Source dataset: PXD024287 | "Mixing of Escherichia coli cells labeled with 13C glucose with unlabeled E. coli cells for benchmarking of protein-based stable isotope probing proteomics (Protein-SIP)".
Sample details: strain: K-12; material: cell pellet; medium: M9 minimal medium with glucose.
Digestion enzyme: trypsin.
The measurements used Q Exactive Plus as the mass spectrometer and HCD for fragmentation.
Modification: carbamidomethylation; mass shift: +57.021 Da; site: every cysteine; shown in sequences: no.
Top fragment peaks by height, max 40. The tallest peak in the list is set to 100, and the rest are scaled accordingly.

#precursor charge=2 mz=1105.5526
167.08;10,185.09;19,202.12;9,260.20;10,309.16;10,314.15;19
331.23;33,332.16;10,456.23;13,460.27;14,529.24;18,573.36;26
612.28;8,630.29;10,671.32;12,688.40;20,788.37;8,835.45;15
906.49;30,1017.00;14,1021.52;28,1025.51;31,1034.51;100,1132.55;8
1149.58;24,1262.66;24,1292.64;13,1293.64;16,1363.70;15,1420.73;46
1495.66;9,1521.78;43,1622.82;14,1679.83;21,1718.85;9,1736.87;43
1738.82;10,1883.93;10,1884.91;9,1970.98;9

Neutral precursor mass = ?
Multiplying (m/z − 1.00728) by 2 gives a neutral mass of 2209.091 Da.

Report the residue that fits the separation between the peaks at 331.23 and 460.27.
Peak-to-peak difference 129.04; matches glutamate (E), residue mass 129.04.

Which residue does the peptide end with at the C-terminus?
K = lysine.

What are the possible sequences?
AAPSFGGTTGTLQDAFDLEALK
Confidence in the match: confident, 99%

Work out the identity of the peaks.
  260.20 y2 +LK
  331.23 y3 +A
  460.27 y4 +E
  573.36 y5 +L
  688.40 y6 +D
  835.45 y7 +F
  906.49 y8 +A
  1021.52 y9 +D
  1149.58 y10 +Q
  1262.66 y11 +L
  1363.70 y12 +T
  1420.73 y13 +G
  1521.78 y14 +T
  1622.82 y15 +T
  1679.83 y16 +G
  1736.87 y17 +G
  1883.93 y18 +F
  1970.98 y19 +S
  1034.51 y20++ +P
  1132.55 y10-NH3
  1718.85 y17-H2O
  1025.51 y20-H2O++
  309.16 b4-H2O
  456.23 b5-H2O
  671.32 b8-H2O
  167.08 int. PS-H2O
  185.09 int. PS
  314.15 int. PSF-H2O
  332.16 int. PSF

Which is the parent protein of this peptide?
Aspartate-semialdehyde dehydrogenase (asd, P0A9R0), residues 43 to 64.

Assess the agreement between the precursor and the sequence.
m/z calculated: 1105.5524. Resulting error: +0.2 ppm.

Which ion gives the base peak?
The m/z 1034.51 peak is y20++, meaning the last 20 residues (PSFGGTTGTLQDAFDLEALK), charge 2+.